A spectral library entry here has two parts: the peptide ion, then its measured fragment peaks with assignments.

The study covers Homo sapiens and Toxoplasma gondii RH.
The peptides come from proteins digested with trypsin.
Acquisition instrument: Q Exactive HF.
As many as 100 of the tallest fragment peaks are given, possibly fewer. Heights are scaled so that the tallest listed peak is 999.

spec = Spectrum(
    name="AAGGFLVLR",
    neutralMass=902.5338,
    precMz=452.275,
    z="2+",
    peaks=[(110.072, 18), (115.087, 23, "a2"), (120.081, 55, "immonium F"), (127.087, 12), (129.103, 38), (132.081, 13), (136.076, 27), (147.113, 22), (155.082, 35), (159.092, 63), (170.060, 32), (171.113, 16), (174.067, 25), (175.119, 84, "y1"), (183.150, 79), (187.087, 17), (197.129, 15), (200.143, 16), (201.124, 43), (207.114, 13), (211.144, 33), (215.139, 12), (223.143, 16), (226.119, 25), (229.118, 13), (233.165, 16), (240.171, 52), (242.151, 17), (250.155, 30), (253.192, 15), (255.149, 60), (256.109, 12), (262.135, 31), (267.108, 27), (268.166, 66), (272.175, 94), (273.135, 34), (282.182, 30), (286.140, 41), (288.204, 33, "y2"), (294.182, 33), (296.162, 24), (311.208, 75), (318.182, 11, "int GFL"), (320.136, 11), (330.179, 13), (336.230, 29), (338.146, 60), (339.203, 104), (353.256, 29), (359.241, 17), (361.198, 15), (363.239, 12), (375.215, 42), (379.271, 22), (387.272, 87, "y3"), (407.268, 33), (414.214, 11), (416.264, 23), (424.293, 70), (428.209, 20), (433.216, 15), (435.335, 11), (448.255, 38), (457.290, 153), (461.265, 13), (470.270, 18), (474.286, 46), (482.238, 11), (488.286, 79), (494.238, 32), (500.356, 160, "y4"), (512.292, 14), (529.347, 121), (534.798, 11), (555.320, 11), (561.309, 27), (568.278, 20), (572.317, 96), (590.306, 13), (601.368, 155), (607.318, 14), (611.327, 27), (618.347, 28), (641.332, 23), (647.429, 81, "y5"), (659.348, 337), (675.356, 50), (682.356, 41), (704.446, 134, "y6"), (715.426, 114), (727.405, 43), (739.360, 20), (761.469, 999, "y7"), (772.432, 155), (788.453, 26), (797.430, 30), (805.448, 26), (832.507, 154, "y8"), (887.458, 267)]
)
Confidence in the match: 0.99

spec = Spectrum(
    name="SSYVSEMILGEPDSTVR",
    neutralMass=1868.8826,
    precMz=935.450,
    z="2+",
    peaks=[(136.076, 29, "immonium Y"), (175.119, 18, "y1"), (320.124, 57, "b3-H2O"), (338.136, 37, "b3"), (348.122, 18, "int SEM"), (401.172, 10), (409.208, 11, "a4"), (419.191, 14, "b4-H2O"), (437.205, 29, "b4"), (443.194, 11), (462.269, 147, "y4"), (479.228, 35), (518.189, 19), (524.239, 11, "b5"), (530.226, 15), (535.302, 12), (536.200, 20), (554.217, 15), (556.274, 12), (560.272, 16, "y5-NH3"), (563.288, 18), (574.287, 10), (577.296, 13, "y5"), (582.271, 11), (592.312, 16), (610.259, 17), (617.257, 32), (635.268, 45, "b6-H2O"), (649.222, 12), (653.282, 46, "b6"), (657.330, 53), (661.270, 25), (674.348, 457, "y6"), (679.283, 19), (682.274, 12), (685.245, 12), (693.282, 11), (697.293, 13), (706.337, 20), (718.344, 12), (739.390, 44), (742.351, 13), (748.293, 13), (760.358, 15), (766.307, 65, "b7-H2O"), (773.451, 18), (784.329, 64), (803.386, 126, "y7"), (843.393, 30, "y8-NH3"), (860.412, 999, "y8"), (886.446, 39), (910.430, 24), (917.447, 22), (932.442, 79), (955.479, 49, "y9-H2O"), (973.495, 890, "y9"), (1056.571, 247), (1086.579, 491, "y10"), (1101.525, 59), (1127.604, 125), (1158.564, 117), (1217.624, 429, "y11"), (1240.679, 61), (1346.665, 263, "y12"), (1433.694, 746, "y13")]
)
Confidence in the match: 0.99

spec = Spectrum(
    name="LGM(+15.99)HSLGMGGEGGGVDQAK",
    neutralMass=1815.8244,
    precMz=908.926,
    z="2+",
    peaks=[(110.072, 18, "immonium H"), (129.103, 28, "y1-H2O"), (147.113, 11, "y1"), (169.097, 11), (175.119, 54), (218.150, 17, "y2"), (226.119, 15), (255.109, 12), (272.136, 48), (284.161, 10), (289.163, 410), (318.150, 10, "b3"), (329.183, 19, "y3-NH3"), (333.189, 11), (341.110, 14), (346.211, 26, "y3"), (352.122, 12), (355.161, 44), (359.121, 38), (363.214, 17), (391.211, 16, "b4-CH4SO"), (404.188, 16), (427.213, 49, "a4"), (438.203, 17), (442.193, 18), (455.208, 37, "b4"), (461.236, 74, "y4"), (478.244, 27, "b5-CH4SO"), (489.275, 28), (506.189, 27), (524.230, 47, "b5-H2O"), (534.231, 32), (542.241, 89, "b5"), (551.258, 566), (573.315, 35), (655.320, 70, "b6"), (666.286, 216), (712.344, 66, "b7"), (731.372, 161, "y8"), (750.351, 132, "y16^2"), (758.344, 167), (860.406, 99, "y9"), (867.920, 148), (875.411, 661), (876.916, 304), (892.347, 555), (899.918, 119, "precursor-H2O^2"), (946.447, 225), (974.448, 377, "y11"), (1017.473, 118), (1074.502, 320), (1105.499, 199, "y12"), (1162.525, 999, "y13"), (1275.598, 345, "y14"), (1347.603, 322), (1362.626, 342, "y15")]
)
Confidence in the match: 0.99

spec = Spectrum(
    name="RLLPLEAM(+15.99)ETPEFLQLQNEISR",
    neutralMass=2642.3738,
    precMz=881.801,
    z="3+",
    peaks=[(120.081, 19, "immonium F"), (175.119, 18, "y1"), (227.103, 32, "int PE"), (242.150, 11, "int LQ"), (262.151, 17, "y2"), (319.140, 12), (327.132, 12), (327.719, 14), (340.187, 11, "int PLE"), (345.143, 13), (355.284, 12, "a3"), (359.241, 11), (367.235, 10), (374.173, 42, "int PEF"), (375.235, 23, "y3"), (383.277, 71, "b3"), (397.253, 16, "b7^2"), (458.310, 24), (476.099, 10), (485.248, 11), (488.257, 11), (504.280, 25, "y4"), (535.287, 17, "b9^2"), (537.313, 23), (539.815, 15), (551.333, 11), (585.813, 20, "b10^2"), (593.413, 34, "b5"), (596.283, 10), (615.310, 19, "int PEFLQ"), (618.324, 141, "y5"), (637.412, 14), (654.430, 373), (675.256, 15), (687.304, 28, "int PLEAM(+15.99)E"), (690.354, 29, "b12-NH3^2"), (698.860, 28, "b12^2"), (711.343, 52), (722.461, 210, "b6"), (729.357, 93, "y6-NH3"), (737.397, 24, "y12^2"), (746.379, 236, "y6"), (767.519, 99), (783.386, 19), (788.374, 21), (793.495, 180, "b7"), (818.419, 23), (842.438, 34, "y7-NH3"), (859.465, 463, "y7"), (864.448, 24), (896.558, 45), (940.536, 153, "b8"), (953.589, 326), (970.488, 134, "y8-NH3"), (987.524, 561, "y8"), (1005.577, 83, "b9-CH4SO"), (1024.628, 206), (1041.568, 30), (1062.581, 70), (1069.575, 190, "b9"), (1074.620, 35), (1078.618, 110), (1100.613, 371, "y9"), (1106.613, 107), (1125.635, 144), (1142.609, 122), (1152.604, 57, "b10-H2O"), (1170.628, 593, "b10"), (1175.637, 47), (1186.405, 50), (1194.620, 47), (1213.675, 53), (1228.595, 40), (1247.674, 268, "y10"), (1305.718, 71), (1377.714, 134), (1396.716, 247, "b12"), (1473.762, 999, "y12")]
)
Confidence in the match: 0.99

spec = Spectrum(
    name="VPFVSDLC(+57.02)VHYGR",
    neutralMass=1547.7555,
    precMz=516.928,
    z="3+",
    peaks=[(110.072, 11, "immonium H"), (120.081, 59, "immonium F"), (129.103, 14), (136.076, 21, "immonium Y"), (147.113, 12), (157.134, 22), (169.134, 11, "a2"), (175.119, 28, "y1"), (185.129, 15), (197.129, 14, "b2"), (201.124, 14), (217.134, 59, "int PF-CO"), (219.150, 50, "int FV-CO"), (232.141, 21, "y2"), (245.129, 54, "int PF"), (247.144, 14, "int FV"), (256.052, 12), (260.047, 20), (266.635, 10, "y4^2"), (276.156, 12), (294.181, 11), (300.041, 68), (302.136, 17, "int VSD"), (315.165, 17), (322.187, 12), (344.197, 26, "b3"), (349.153, 11), (366.087, 39), (371.196, 11), (388.094, 101), (389.238, 27), (395.204, 104, "y3"), (401.219, 24), (407.264, 11), (421.256, 18), (442.230, 16), (444.221, 18), (452.726, 54, "y7^2"), (476.179, 11, "int SDLC(+57.02)"), (502.324, 11), (510.243, 27, "y8^2"), (532.263, 309, "y4"), (536.302, 28), (540.229, 21), (546.258, 29, "int PFVSD"), (553.756, 161, "y9^2"), (579.329, 19), (589.357, 59), (603.290, 60, "y10^2"), (631.332, 261, "y5"), (639.300, 16), (646.349, 49), (664.360, 31), (669.393, 26), (703.399, 104), (712.312, 19), (777.455, 93), (791.362, 401, "y6"), (807.437, 93), (818.413, 36), (848.489, 154), (850.469, 375), (875.377, 28), (899.307, 34), (904.449, 290, "y7"), (921.501, 179), (1019.473, 178, "y8"), (1106.511, 999, "y9")]
)
Confidence in the match: 0.99